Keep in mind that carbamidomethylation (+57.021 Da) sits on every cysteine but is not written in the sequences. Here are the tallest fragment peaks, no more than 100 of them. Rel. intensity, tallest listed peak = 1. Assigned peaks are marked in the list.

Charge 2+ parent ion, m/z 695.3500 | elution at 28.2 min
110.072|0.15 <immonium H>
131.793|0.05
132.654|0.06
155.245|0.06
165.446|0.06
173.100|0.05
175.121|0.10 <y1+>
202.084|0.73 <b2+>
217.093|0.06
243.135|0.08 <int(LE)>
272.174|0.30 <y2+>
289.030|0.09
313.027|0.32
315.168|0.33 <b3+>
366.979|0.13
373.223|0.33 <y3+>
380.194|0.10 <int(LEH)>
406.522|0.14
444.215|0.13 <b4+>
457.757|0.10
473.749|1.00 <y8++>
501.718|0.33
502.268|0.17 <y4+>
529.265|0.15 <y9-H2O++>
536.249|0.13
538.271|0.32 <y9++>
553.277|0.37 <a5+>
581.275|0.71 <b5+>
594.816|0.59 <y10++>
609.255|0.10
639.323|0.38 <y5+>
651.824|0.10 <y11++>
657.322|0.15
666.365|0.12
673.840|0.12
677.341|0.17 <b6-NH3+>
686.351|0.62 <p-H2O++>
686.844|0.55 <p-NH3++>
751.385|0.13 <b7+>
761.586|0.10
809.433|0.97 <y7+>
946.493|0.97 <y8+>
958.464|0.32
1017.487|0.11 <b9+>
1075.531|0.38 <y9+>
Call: SNLEHLGHETPR (prob. 99%)
Modifications: none; Theoretical neutral mass: 1388.6797 Da; Mass error: +4.2 ppm; Bonds covered: 10 of 11; From protein: N-acetylglucosamine-1-phosphotransferase subunit gamma (GNPTG, Q9UJJ9); Protein positions: 277-288; Protein's organism: Homo sapiens; Observed mass: 1388.685 Da

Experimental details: The biological source of the sample is Homo sapiens. Fragmentation technique: HCD.